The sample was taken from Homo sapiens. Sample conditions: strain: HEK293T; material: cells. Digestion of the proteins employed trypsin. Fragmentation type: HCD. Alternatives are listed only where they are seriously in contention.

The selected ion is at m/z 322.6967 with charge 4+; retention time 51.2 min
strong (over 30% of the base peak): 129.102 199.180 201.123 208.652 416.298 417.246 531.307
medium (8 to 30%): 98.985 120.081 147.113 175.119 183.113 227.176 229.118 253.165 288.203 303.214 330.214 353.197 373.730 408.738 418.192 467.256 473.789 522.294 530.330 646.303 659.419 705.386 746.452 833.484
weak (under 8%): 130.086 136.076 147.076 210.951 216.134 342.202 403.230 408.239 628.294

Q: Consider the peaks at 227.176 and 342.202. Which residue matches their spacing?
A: The gap equals 115.026 and corresponds to aspartate (D), which has a residue mass of 115.027.

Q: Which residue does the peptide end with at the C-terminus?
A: Residue: lysine (K).

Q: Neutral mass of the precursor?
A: From (m/z − 1.00728) × 4 we get 1286.758 Da.

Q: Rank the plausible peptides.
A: LIDLSSKDIRK
Match confidence: 99%

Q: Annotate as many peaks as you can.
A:
  129.102 y1-18
  130.086 y1-17
  147.113 y1
  183.113 internal LS-18
  199.180 a2
  201.123 internal LS
  208.652 y3^2
  216.134 internal SK
  227.176 b2
  229.118 internal ID
  303.214 y2
  330.214 y5^2
  342.202 b3
  373.730 y6^2
  408.239 y7-18^2
  416.298 y3
  417.246 y7^2
  418.192 internal SSKD
  473.789 y8^2
  522.294 y9-18^2
  531.307 y9^2
  659.419 y5
  746.452 y6
  833.484 y7

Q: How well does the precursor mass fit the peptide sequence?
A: Calculation gives m/z 322.6962, hence an error of +1.5 ppm.

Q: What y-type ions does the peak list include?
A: y1, y2, y3, y5, y6, y7, y8 and y9.

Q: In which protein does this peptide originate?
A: CWF19-like protein 2 (CWF19L2, Q2TBE0), residues 802 to 812.

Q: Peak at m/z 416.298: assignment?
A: It is y3 at m/z 416.298: the last 3 residues (IRK), charge 1+.